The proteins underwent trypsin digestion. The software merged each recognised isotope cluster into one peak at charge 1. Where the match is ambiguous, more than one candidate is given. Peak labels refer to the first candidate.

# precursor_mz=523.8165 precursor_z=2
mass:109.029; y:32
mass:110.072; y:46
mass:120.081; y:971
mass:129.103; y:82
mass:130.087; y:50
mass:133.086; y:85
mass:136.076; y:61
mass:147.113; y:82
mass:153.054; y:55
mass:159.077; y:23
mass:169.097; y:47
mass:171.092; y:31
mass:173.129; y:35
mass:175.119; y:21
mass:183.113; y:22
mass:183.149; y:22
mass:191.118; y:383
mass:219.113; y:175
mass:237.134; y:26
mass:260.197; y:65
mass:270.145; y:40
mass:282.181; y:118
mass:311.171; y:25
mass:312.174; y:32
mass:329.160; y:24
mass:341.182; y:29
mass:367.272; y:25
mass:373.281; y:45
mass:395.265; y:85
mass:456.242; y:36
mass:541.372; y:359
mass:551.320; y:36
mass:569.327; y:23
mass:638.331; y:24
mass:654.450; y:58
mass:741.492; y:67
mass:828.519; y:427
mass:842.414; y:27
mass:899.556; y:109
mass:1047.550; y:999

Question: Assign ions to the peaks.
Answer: 120.081 is immonium F, 129.103 is y1-H2O, 130.087 is y1-NH3, 147.113 is y1, 159.077 is int(AS), 169.097 is int(PA), 191.118 is a2, 219.113 is b2, 260.197 is y2, 282.181 is int(LPA), 373.281 is y3, 395.265 is int(LPAL), 541.372 is y5, 654.450 is y6, 741.492 is y7, 828.519 is y8, 899.556 is y9

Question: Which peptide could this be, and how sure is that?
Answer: FASSLPALLK
Conf.: confident, 99%
Competing matches: -

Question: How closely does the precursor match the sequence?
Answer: The computed m/z is 523.8159; the error is therefore +1.2 ppm.

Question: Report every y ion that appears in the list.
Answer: y1, y2, y3, y5, y6, y7, y8 and y9.

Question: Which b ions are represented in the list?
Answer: b2.